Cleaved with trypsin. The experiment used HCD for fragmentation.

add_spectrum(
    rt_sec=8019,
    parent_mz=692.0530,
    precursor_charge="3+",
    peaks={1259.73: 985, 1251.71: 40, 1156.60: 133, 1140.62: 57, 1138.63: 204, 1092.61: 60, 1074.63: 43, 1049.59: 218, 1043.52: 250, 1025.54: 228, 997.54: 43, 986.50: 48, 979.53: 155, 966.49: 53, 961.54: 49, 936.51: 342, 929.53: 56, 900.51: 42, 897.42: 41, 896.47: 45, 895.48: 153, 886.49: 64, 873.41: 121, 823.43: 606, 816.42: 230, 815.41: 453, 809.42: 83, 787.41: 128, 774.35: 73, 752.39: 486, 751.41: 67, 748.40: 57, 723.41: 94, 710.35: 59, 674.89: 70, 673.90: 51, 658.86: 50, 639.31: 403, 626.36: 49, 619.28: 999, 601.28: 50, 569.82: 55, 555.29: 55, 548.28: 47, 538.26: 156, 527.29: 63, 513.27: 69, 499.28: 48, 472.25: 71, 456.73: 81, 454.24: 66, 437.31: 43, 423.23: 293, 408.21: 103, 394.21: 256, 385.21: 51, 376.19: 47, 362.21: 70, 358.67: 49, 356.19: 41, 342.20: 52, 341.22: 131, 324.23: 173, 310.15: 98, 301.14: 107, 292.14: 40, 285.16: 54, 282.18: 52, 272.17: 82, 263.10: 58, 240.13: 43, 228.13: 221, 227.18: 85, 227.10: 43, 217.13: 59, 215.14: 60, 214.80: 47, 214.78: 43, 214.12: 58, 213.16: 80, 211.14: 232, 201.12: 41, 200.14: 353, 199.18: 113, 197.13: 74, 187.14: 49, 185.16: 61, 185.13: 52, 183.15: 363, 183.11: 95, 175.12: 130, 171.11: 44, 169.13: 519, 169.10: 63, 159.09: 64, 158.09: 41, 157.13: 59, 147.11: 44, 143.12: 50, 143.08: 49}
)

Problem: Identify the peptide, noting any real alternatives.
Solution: ERVSM[+15.9949]PVPILLAITDFTR (confidence 99%)

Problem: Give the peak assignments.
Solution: [(619.28, "b5"), (1259.73, "y11"), (823.43, "y7"), (169.13, "internal-PV-CO"), (752.39, "y6"), (815.41, "b7"), (639.31, "y5"), (183.15, "internal-PI-CO"), (936.51, "y8"), (423.23, "y3"), (211.14, "internal-PI"), (1025.54, "b9"), (1049.59, "y9"), (1138.63, "b10"), (324.23, "internal-PIL"), (538.26, "y4"), (175.12, "y1"), (787.41, "a7"), (199.18, "internal-IL-CO"), (301.14, "b5-H2O(2+)"), (408.21, "b7(2+)"), (310.15, "b5(2+)"), (227.18, "internal-IL"), (456.73, "b8(2+)"), (197.13, "internal-PV"), (472.25, "b4"), (513.27, "b9(2+)"), (751.41, "b7-CH4SO"), (454.24, "b4-H2O"), (886.49, "y16-NH3(2+)"), (215.14, "internal-IT"), (157.13, "internal-LA-CO"), (263.10, "internal-DF"), (569.82, "b10(2+)"), (555.29, "b5-CH4SO"), (185.13, "internal-LA"), (601.28, "b5-H2O"), (358.67, "b6(2+)"), (626.36, "b11(2+)"), (187.14, "internal-IT-CO"), (961.54, "b9-CH4SO"), (1074.63, "b10-CH4SO"), (437.31, "internal-PILL"), (158.09, "y1-NH3"), (1251.71, "b11")]

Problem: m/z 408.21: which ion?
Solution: The ion at m/z 408.21 is b7(2+), corresponding to the first 7 residues (ERVSMPV), charge 2+.

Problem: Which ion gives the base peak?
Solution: m/z 619.28 is labelled b5, which refers to the first 5 residues (ERVSM), charge 1+.

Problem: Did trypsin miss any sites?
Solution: The count is 1, after R2.